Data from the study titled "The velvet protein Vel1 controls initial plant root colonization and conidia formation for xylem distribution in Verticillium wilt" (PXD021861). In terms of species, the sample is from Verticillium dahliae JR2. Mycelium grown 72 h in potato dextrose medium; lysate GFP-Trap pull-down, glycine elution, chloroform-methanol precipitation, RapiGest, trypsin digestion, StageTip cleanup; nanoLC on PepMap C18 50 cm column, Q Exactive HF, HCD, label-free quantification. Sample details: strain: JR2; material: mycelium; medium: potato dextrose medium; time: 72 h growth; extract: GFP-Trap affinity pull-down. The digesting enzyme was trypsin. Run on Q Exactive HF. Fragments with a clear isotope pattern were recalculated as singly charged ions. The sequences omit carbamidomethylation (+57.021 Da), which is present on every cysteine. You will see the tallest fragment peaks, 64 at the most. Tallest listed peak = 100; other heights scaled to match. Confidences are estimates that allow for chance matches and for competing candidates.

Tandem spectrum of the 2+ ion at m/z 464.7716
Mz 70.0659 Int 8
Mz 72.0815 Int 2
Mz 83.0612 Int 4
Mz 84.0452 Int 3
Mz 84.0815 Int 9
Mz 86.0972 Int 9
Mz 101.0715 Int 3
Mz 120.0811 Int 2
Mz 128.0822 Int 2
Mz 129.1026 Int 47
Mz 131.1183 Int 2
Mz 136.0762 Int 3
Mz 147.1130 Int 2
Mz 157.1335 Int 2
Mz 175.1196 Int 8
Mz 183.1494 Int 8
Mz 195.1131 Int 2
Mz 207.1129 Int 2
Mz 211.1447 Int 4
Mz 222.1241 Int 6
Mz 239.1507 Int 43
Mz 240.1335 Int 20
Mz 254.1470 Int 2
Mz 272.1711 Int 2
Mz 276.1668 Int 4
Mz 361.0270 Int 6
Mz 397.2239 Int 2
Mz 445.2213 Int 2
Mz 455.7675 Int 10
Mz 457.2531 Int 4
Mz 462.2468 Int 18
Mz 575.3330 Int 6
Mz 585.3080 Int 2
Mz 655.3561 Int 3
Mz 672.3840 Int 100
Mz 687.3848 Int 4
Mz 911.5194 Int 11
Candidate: QKPIWTR, 0.98
Formula: C43H69N13O10
Monoisotopic mass: 927.5290 Da
Matched intensity: 71%
Backbone bonds with an ion: 5 of 6
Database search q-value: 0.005
Observed mass: 927.529 Da
Matched peaks:
- 70.0659: imm P
- 84.0452: imm Q-NH3
- 84.0815: imm K-NH3
- 86.0972: imm L/I
- 101.0715: a1
- 175.1196: y1
- 183.1494: internal-PI-CO
- 211.1447: internal-PI
- 239.1507: b2-H2O
- 240.1335: b2-NH3
- 276.1668: y2
- 397.2239: internal-PIW
- 445.2213: y3-NH3
- 455.7675: parent-H2O(2+)
- 462.2468: y3
- 575.3330: y4
- 655.3561: y5-NH3
- 672.3840: y5